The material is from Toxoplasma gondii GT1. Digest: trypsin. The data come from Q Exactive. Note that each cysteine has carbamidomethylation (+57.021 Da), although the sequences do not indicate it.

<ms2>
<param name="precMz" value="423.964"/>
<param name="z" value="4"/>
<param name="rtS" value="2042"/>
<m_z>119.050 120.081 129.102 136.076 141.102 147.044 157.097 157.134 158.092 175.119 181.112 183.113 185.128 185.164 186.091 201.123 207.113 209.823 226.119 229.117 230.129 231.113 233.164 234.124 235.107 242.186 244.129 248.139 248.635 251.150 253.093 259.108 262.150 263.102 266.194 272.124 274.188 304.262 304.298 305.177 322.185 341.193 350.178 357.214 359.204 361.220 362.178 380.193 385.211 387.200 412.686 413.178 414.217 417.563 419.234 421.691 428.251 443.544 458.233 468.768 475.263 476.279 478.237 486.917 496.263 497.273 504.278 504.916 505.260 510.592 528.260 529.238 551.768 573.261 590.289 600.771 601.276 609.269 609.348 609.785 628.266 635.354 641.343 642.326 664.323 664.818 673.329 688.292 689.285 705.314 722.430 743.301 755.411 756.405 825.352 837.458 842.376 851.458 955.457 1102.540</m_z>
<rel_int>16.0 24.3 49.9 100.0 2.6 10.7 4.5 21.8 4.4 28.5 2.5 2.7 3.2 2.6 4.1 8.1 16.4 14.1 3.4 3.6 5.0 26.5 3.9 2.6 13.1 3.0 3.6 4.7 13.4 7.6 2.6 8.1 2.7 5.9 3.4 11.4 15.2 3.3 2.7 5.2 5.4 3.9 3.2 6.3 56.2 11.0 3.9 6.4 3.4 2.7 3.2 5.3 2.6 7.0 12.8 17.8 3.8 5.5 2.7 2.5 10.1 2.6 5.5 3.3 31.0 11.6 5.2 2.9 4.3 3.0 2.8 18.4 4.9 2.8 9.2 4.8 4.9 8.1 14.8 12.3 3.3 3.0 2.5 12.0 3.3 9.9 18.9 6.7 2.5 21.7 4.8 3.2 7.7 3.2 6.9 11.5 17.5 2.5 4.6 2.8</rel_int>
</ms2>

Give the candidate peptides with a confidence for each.
* YALKDFLHDDNSVR (very high)

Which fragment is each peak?
120.08  immonium F
136.08  immonium Y
157.13  internal-AL-CO
158.09  y1-NH3
175.12  y1
181.11  y3++
185.13  internal-AL
207.11  a2
235.11  b2
242.19  internal-LK
244.13  internal-KD
251.15  internal-LH
253.09  internal-HD
263.10  internal-DF
274.19  y2
357.21  internal-LKD
361.22  y3
412.69  y7-H2O++
413.18  y7-NH3++
421.69  y7++
428.25  internal-ALKD
458.23  y4-NH3
475.26  y4
476.28  b4
478.24  y8++
486.92  y12+++
504.28  internal-LKDF
510.59  y13+++
551.77  y9++
573.26  y5-NH3
590.29  y5
600.77  y10-NH3++
601.28  b10-NH3++
609.79  b10++
664.32  y11-H2O++
664.82  y11-NH3++
673.33  y11++
688.29  y6-NH3
705.31  y6
825.35  y7-NH3
842.38  y7
851.46  b7
955.46  y8
1102.54  y9
Probably co-isolated: QFGVDILHPSR/3 at m/z 423.56, with y2 262.15, y3 359.20, y4 496.26, y5 609.35, y6 722.43, y7 837.46